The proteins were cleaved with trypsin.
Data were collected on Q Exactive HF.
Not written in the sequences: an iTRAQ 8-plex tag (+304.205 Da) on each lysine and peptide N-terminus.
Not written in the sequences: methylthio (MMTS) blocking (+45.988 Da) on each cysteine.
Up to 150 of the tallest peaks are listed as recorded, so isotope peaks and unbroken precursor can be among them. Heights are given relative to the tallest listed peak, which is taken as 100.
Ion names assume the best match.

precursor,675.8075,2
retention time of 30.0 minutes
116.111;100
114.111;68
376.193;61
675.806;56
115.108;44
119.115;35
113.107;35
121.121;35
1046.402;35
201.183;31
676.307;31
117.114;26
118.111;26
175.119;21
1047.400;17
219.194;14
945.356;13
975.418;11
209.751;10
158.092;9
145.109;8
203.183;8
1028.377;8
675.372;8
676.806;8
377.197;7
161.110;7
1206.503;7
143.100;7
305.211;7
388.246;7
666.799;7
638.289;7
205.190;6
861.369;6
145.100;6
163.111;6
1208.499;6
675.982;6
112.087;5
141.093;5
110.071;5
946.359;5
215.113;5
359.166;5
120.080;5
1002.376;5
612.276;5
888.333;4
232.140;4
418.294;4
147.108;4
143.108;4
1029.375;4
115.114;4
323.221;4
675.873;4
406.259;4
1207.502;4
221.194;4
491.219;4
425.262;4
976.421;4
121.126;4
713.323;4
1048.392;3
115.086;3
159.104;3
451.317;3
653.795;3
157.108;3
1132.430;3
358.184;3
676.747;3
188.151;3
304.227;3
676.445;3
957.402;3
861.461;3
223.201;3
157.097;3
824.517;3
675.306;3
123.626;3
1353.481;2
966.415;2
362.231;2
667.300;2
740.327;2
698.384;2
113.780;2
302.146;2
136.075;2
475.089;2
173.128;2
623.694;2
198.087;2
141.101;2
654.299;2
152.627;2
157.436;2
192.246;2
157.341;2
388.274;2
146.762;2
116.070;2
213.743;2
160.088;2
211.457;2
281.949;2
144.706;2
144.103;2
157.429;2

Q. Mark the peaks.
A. 175.119 [y1] | 232.140 [y2] | 376.193 [y4] | 491.219 [y5] | 638.289 [y6] | 888.333 [y8] | 945.356 [y9] | 406.259 [b1] | 612.276 [b3] | 713.323 [b4] | 975.418 [b6] | 157.108 [y1-H2O] | 158.092 [y1-NH3] | 215.113 [y2-NH3] | 302.146 [y3-NH3] | 358.184 [y4-H2O] | 359.166 [y4-NH3] | 957.402 [b6-H2O] | 666.799 [prec-H2O 2+] | 675.806 [prec 2+] | 112.087 [imm. R-NH3] | 305.211 [whole tag] | 113.107 [reporter] | 114.111 [reporter] | 115.108 [reporter] | 115.114 [reporter] | 116.111 [reporter] | 117.114 [reporter] | 118.111 [reporter] | 119.115 [reporter] | 121.121 [reporter] | 377.197 [y4 isotope] | 667.300 [prec-H2O 2+ isotope] | 676.307 [prec 2+ isotope] | 676.806 [prec 2+ 2nd isotope] | 946.359 [y9 isotope] | 976.421 [b6 isotope]

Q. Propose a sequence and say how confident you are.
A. TGCTFDGSGR (confident, 99%)

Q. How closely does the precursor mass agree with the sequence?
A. From the calculated m/z, 675.8078, an error of -0.5 ppm follows.